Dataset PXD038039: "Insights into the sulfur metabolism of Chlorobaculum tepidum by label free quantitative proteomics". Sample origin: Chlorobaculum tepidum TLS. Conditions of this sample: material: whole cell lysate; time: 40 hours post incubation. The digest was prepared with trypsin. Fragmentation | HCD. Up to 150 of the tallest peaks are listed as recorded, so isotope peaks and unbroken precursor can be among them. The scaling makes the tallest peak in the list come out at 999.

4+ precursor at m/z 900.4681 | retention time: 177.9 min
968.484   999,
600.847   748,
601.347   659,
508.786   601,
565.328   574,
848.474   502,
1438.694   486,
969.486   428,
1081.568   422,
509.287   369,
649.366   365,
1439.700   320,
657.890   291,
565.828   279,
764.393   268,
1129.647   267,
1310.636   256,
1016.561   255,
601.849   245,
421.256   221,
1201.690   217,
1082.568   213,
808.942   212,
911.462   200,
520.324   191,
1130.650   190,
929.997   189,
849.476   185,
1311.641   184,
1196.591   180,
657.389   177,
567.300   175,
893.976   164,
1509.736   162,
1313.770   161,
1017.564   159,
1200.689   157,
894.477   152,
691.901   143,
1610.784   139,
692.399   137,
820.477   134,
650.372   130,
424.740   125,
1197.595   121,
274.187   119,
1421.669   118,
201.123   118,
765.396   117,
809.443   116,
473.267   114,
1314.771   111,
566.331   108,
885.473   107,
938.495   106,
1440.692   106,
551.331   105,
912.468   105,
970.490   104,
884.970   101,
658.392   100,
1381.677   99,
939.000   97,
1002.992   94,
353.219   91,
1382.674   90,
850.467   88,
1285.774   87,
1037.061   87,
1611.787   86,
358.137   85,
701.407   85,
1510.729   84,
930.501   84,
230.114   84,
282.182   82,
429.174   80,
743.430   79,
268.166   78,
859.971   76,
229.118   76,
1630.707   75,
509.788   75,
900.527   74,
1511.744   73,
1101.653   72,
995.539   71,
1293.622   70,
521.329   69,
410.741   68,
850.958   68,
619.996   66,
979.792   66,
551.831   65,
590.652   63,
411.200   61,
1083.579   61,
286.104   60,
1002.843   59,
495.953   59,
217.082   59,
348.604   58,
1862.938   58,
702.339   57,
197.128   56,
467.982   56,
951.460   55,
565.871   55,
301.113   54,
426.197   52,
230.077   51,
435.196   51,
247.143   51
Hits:
  SSVHRPALPAIALSTDTSALTAGANDLGFDEVFVR | 0.99
Modifications: none
Monoisotopic mass: 3597.8427 Da
Precursor error: +0.2 ppm
Intensity explained: 85%
Bond coverage: 24 of 34
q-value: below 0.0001
Protein: Phosphoheptose isomerase (gmhA, Q8KAW3)
Location: 85-119
Protein's organism: Chlorobaculum tepidum
Precursor neutral mass: 3597.843 Da
Stretches of unproven order: S1-H4, P6-L8, S14-D16, T17-A19, V34-R35
Assigned peaks: 201.12 int(LS); 217.08 int(TD); 229.12 int(DL); 230.08 int(ND); 230.11 int(TAG); 247.14 int(VF); 274.19 y2; 282.18 int(PAL); 301.11 int(AND); 353.22 int(ALPA); 358.14 int(GAND); 411.20 b4; 421.26 y3; 424.74 b8++; 473.27 b9++; 508.79 b10++; 509.29 b10++ isotope; 509.79 b10++ 2nd isotope; 520.32 y4; 521.33 y4 isotope; 565.33 b11++; 565.83 b11++ isotope; 566.33 b11++ 2nd isotope; 567.30 b5; 600.85 b12++; 601.35 b12++ isotope; 601.85 b12++ 2nd isotope; 649.37 y5; 650.37 y5 isotope; 657.39 b13++; 691.90 b14-H2O++; 692.40 b14-H2O++ isotope; 764.39 y6; 765.40 y6 isotope; 808.94 b16++; 809.44 b16++ isotope; 820.48 a8; 848.47 b8; 849.48 b8 isotope; 850.47 b17-H2O++; 893.98 b18-H2O++; 894.48 b18-H2O++ isotope; 911.46 y7; 912.47 y7 isotope; 938.50 b19++; 939.00 b19++ isotope; 951.46 y8-NH3; 968.48 y8; 969.49 y8 isotope; 970.49 y8 2nd isotope; 1016.56 b10; 1017.56 b10 isotope; 1037.06 b21-NH3++; 1081.57 y9; 1082.57 y9 isotope; 1083.58 y9 2nd isotope; 1101.65 a11; 1129.65 b11; 1130.65 b11 isotope; 1196.59 y10; 1197.60 y10 isotope; 1200.69 b12; 1201.69 b12 isotope; 1285.77 a13; 1293.62 y11-NH3; 1310.64 y11; 1311.64 y11 isotope; 1313.77 b13; 1314.77 b13 isotope; 1381.68 y12; 1382.67 y12 isotope; 1421.67 y13-NH3; 1438.69 y13; 1439.70 y13 isotope; 1440.69 y13 2nd isotope; 1509.74 y14; 1510.73 y14 isotope; 1511.74 y14 2nd isotope; 1610.78 y15; 1611.79 y15 isotope